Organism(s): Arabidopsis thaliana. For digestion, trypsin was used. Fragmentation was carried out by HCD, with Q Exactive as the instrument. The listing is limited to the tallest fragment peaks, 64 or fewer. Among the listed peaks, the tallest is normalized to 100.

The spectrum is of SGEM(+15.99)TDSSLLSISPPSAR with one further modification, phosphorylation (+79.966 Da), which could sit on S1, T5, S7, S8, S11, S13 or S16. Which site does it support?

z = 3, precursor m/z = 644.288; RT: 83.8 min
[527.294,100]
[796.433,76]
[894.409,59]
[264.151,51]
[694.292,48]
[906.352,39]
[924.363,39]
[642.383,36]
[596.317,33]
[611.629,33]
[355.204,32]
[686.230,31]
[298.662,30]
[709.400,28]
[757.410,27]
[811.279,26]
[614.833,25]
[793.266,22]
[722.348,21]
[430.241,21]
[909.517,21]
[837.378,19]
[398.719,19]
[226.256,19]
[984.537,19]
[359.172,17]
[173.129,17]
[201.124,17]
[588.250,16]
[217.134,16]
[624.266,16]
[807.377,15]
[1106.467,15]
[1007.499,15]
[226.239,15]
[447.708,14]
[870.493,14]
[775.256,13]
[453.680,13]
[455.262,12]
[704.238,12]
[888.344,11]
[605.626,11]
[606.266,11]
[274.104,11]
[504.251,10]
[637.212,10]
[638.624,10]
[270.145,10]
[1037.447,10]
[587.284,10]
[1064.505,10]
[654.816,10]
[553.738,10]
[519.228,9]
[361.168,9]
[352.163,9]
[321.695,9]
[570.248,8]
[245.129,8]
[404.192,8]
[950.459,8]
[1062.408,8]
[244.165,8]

Evidence: y7²⁺ at 404.192, y6 at 694.292 and y7 at 807.377. Fits S13. Does not fit S11. ion(s): y5²⁺ at 264.151, y4 at 430.241 and y5 at 527.294 | fits: S13 | does not fit: S16. When tested against y6 at 694.292, y8 at 894.409 and b9 at 924.363, the placement at S13 holds and the placement at S8 does not. The answer is S13, corresponding to SGEM(+15.99)TDSSLLSIS(+79.97)PPSAR.

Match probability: 99%
Assigned peaks: 173.129 -> int(SL-CO); 201.124 -> int(SL); 264.151 -> y5²⁺; 274.104 -> b3; 298.662 -> y6-H3PO4²⁺; 355.204 -> y7-H3PO4²⁺; 398.719 -> y8-H3PO4²⁺; 404.192 -> y7²⁺; 430.241 -> y4; 447.708 -> y8²⁺; 455.262 -> y9-H3PO4²⁺; 504.251 -> y9²⁺; 527.294 -> y5; 596.317 -> y6-H3PO4; 611.629 -> precursor-H3PO4³⁺; 637.212 -> b6; 694.292 -> y6; 709.400 -> y7-H3PO4; 793.266 -> b8-H2O; 796.433 -> y8-H3PO4; 807.377 -> y7; 811.279 -> b8; 894.409 -> y8; 906.352 -> b9-H2O; 909.517 -> y9-H3PO4; 924.363 -> b9; 1007.499 -> y9; 1037.447 -> b10; 1106.467 -> b11-H2O